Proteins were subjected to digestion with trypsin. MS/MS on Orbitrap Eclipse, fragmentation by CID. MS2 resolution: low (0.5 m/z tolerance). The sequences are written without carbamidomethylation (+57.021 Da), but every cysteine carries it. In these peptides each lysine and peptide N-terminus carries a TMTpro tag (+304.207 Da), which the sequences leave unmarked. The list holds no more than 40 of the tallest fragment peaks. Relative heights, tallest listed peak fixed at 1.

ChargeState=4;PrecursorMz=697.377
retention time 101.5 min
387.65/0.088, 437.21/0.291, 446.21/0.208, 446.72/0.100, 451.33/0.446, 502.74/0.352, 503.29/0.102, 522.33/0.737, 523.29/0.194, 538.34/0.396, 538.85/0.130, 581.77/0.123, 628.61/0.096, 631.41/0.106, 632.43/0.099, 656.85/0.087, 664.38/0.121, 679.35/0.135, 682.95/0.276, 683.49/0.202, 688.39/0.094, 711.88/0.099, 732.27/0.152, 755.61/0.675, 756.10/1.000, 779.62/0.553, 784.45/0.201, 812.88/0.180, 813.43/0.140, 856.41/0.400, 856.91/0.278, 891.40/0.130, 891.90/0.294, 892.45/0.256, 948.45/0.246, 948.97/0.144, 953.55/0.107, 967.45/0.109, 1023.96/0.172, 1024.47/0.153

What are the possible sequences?
DAAETVLASDSFDAVLHFAAK 0.99

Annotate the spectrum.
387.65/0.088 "none", 437.21/0.291 "none", 446.21/0.208 "none", 446.72/0.100 "none", 451.33/0.446 "y1", 502.74/0.352 "b7^2", 503.29/0.102 "none", 522.33/0.737 "y2", 523.29/0.194 "y2 isotope", 538.34/0.396 "b8^2", 538.85/0.130 "none", 581.77/0.123 "none", 628.61/0.096 "none", 631.41/0.106 "none", 632.43/0.099 "none", 656.85/0.087 "none", 664.38/0.121 "none", 679.35/0.135 "none", 682.95/0.276 "b11^2", 683.49/0.202 "none", 688.39/0.094 "none", 711.88/0.099 "y10^2", 732.27/0.152 "none", 755.61/0.675 "y11^2", 756.10/1.000 "none", 779.62/0.553 "none", 784.45/0.201 "none", 812.88/0.180 "y12^2", 813.43/0.140 "none", 856.41/0.400 "y13^2", 856.91/0.278 "none", 891.40/0.130 "b6", 891.90/0.294 "y14^2", 892.45/0.256 "none", 948.45/0.246 "y15^2", 948.97/0.144 "none", 953.55/0.107 "none", 967.45/0.109 "none", 1023.96/0.172 "b17^2", 1024.47/0.153 "none"